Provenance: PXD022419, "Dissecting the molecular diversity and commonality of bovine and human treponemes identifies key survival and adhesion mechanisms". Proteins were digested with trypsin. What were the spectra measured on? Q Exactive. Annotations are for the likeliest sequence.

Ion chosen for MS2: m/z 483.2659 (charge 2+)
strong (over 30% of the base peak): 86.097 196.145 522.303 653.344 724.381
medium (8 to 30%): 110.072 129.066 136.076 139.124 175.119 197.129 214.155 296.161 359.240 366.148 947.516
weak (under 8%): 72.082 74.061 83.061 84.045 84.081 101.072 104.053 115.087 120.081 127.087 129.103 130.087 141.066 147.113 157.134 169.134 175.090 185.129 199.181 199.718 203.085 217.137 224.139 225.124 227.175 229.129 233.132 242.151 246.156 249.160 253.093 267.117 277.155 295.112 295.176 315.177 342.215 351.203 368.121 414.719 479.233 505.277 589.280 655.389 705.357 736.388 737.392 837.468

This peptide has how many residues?
A total of 8 residues.

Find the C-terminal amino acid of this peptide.
Arginine (R)

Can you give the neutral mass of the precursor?
Mass (neutral) 964.517 Da, computed as (m/z − 1.00728) × 2.

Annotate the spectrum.
175.119 y1, 246.156 y2, 359.240 y3, 522.303 y4, 653.344 y5, 724.381 y6, 837.468 y7, 242.151 b2, 229.129 y2-17, 342.215 y3-17, 505.277 y4-17, 224.139 b2-18, 225.124 b2-17, 295.176 b3-18, 296.161 b3-17, 589.280 b5-18, 101.072 a1, 214.155 a2, 157.134 int IA-28, 175.090 int AM-28, 185.129 int IA, 203.085 int AM, 249.160 int YL-28, 267.117 int MY-28, 277.155 int YL, 295.112 int MY, 366.148 int AMY, 479.233 int IAMY, 84.045 Q-17 immonium, 86.097 L/I immonium, 104.053 M immonium, 136.076 Y immonium

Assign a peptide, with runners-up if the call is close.
QIAMYLAR
Estimated probability: 99%
Also possible: n/a